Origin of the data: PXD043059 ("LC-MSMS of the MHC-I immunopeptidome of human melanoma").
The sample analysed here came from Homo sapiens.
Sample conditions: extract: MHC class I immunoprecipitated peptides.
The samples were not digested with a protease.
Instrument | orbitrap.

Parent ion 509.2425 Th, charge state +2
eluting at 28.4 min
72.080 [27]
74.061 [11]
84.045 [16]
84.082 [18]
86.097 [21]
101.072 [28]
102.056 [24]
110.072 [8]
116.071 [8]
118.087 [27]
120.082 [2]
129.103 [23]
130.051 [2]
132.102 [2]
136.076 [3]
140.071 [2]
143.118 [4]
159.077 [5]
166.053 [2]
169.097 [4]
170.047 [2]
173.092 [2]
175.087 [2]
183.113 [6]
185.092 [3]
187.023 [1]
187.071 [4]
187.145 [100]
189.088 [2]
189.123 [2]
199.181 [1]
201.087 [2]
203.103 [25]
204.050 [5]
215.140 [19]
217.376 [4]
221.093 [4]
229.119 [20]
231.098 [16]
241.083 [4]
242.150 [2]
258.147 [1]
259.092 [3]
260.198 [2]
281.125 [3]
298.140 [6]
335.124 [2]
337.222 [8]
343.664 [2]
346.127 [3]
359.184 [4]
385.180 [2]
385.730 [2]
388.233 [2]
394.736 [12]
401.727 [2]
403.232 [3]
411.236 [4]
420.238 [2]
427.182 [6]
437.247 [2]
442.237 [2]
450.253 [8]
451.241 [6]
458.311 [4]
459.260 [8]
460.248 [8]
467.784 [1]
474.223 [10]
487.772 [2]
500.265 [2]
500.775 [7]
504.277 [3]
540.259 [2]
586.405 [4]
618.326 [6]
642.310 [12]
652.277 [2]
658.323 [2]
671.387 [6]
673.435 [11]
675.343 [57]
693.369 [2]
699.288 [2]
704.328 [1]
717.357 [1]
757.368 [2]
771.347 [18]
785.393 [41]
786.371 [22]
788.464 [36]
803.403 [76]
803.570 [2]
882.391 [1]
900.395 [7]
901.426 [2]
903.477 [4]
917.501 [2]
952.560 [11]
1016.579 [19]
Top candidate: KESEPAEEV
ID confidence: fairly confident, 90%
PTMs: none | Error: +4.2 ppm | Bond coverage: 5 of 8 | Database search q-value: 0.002 | Protein: DNA polymerase alpha catalytic subunit (POLA1, P09884) | Position in protein: 275-283 | Order not shown by the fragments: K1-E2, S3-E4, P5-A6
Fragment assignments: 72.080 [Imm-V]; 84.045 [Imm-E-18]; 84.082 [Imm-K-17]; 102.056 [Imm-E]; 118.087 [y1]; 229.119 [y2-18]; 258.147 [b2]; 474.223 [b4]; 642.310 [b6]; 771.347 [b7]; 882.391 [b8-18]; 900.395 [b8]
Likely co-fragmented peptide: TLQGNTREV/2 at m/z 509.27, with 215.140 [b2]; 403.232 [y3]; 504.277 [y4]; 618.326 [y5]; 675.343 [y6]; 803.403 [y7]